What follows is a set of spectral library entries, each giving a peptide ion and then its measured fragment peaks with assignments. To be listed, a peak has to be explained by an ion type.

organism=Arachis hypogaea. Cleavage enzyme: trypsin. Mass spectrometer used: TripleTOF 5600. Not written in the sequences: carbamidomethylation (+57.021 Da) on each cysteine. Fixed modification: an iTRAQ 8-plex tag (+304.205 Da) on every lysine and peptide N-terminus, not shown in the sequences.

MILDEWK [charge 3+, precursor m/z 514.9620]
436.251[1.00] [b1]
159.091[0.56] [Imm-W]
451.316[0.47] [y1]
549.336[0.39] [b2]
777.447[0.21] [b4]
408.255[0.15] [a1]
637.399[0.13] [y2]
305.211[0.13] [whole tag]
521.341[0.09] [a2]
906.492[0.08] [b5]
662.418[0.07] [b3]
229.117[0.05] [LD internal]
245.077[0.05] [DE internal]
620.365[0.04] [y2-NH3]
881.463[0.03] [y4]
217.082[0.03] [DE-CO internal]
102.054[0.02] [Imm-E]
342.203[0.02] [ILD internal]
878.493[0.02] [a5]
201.121[0.02] [LD-CO internal]
748.430[0.02] [y3-H2O]
199.180[0.02] [IL-CO internal]
766.446[0.02] [y3]
227.175[0.01] [IL internal]
Match confidence: 98%

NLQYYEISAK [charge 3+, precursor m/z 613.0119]
660.396[1.00] [b3]
136.075[0.83] [Imm-Y]
609.386[0.67] [y3]
823.461[0.67] [b4]
419.252[0.62] [b1]
1115.570[0.48] [b6]
451.316[0.46] [y1]
532.336[0.37] [b2]
522.352[0.34] [y2]
722.470[0.21] [y4]
986.522[0.17] [b5]
293.113[0.12] [YE internal]
504.342[0.11] [a2]
795.469[0.10] [a4]
632.404[0.08] [a3]
851.516[0.08] [y5]
265.117[0.05] [YE-CO internal]
456.174[0.04] [YYE internal]
131.080[0.04] [SA-CO internal]
391.257[0.04] [a1]
643.373[0.03] [b3-NH3]
242.149[0.03] [LQ internal]
806.426[0.02] [b4-NH3]
591.372[0.02] [y3-H2O]
159.074[0.02] [SA internal]
833.503[0.02] [y5-H2O]
Match confidence: 99%

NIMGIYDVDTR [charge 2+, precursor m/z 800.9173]
276.165[1.00] [y2]
419.245[0.52] [b1]
136.074[0.18] [Imm-Y]
175.117[0.15] [y1]
532.346[0.12] [b2]
259.141[0.11] [y2-NH3]
720.413[0.10] [b4]
158.090[0.09] [y1-NH3]
305.211[0.09] [whole tag]
663.369[0.09] [b3]
833.491[0.09] [b5]
938.465[0.09] [y8]
1069.490[0.08] [y9]
1325.649[0.08] [b9]
490.254[0.07] [y4]
768.346[0.06] [y6]
1111.578[0.06] [b7]
504.348[0.06] [a2]
Match confidence: 99%

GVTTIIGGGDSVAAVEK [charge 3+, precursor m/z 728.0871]
889.565[1.00] [b6]
776.484[0.98] [b5]
645.391[0.78] [b4-H2O]
663.394[0.70] [b4]
451.315[0.65] [y1]
461.299[0.54] [b2]
580.357[0.50] [y2]
362.227[0.39] [b1]
562.341[0.36] [b3]
679.435[0.29] [y3]
1244.693[0.29] [b11-H2O]
821.493[0.27] [y5]
287.099[0.25] [GGGD internal]
433.304[0.20] [a2]
544.342[0.16] [b3-H2O]
758.469[0.14] [b5-H2O]
171.112[0.14] [IG internal]
305.209[0.13] [whole tag]
946.577[0.12] [b7]
1262.682[0.12] [b11]
750.466[0.10] [y4]
732.458[0.10] [y4-H2O]
Match confidence: 99%